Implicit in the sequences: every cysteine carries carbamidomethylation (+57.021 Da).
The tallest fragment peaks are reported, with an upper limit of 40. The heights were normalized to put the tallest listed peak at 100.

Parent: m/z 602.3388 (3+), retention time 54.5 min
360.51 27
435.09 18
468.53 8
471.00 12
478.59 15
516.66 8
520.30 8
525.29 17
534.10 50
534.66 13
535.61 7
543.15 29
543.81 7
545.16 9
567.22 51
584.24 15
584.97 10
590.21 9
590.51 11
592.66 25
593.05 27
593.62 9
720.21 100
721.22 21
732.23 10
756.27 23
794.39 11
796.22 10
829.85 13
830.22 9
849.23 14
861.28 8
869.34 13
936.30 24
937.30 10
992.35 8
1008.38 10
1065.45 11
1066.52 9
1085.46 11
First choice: KVVQSTLLSEPELYAK (90%)
PTMs: none
Matched intensity: 58%
Bonds covered: 5 of 15
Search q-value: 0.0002
Residues the ladder does not order: K1-L7, P11-Y14, A15-K16
What each peak is: 720.21 -> y6 | 360.51 -> y6^2 | 849.23 -> y7 | 936.30 -> y8 | 468.53 -> y8^2 | 525.29 -> y9^2 | 756.27 -> b7 | 869.34 -> b8 | 435.09 -> b8^2 | 478.59 -> b9^2 | 1085.46 -> b10 | 543.15 -> b10^2 | 794.39 -> b14^2 | 534.10 -> b10-H2O^2 | 829.85 -> b15^2 or y15-H2O^2 | 721.22 -> y6 isotope | 937.30 -> y8 isotope

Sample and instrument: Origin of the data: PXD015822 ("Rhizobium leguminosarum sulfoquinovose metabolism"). The sample material stems from Rhizobium cf. leguminosarum. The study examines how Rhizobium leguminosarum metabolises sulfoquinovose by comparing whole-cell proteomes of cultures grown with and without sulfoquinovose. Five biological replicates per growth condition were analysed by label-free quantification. Sample conditions: material: whole cell lysate; treatment: sulfoquinovose. The proteins underwent trypsin digestion. Data were collected with CID fragmentation on LTQ Orbitrap Elite. Expect fragment mass errors of up to 0.5 m/z.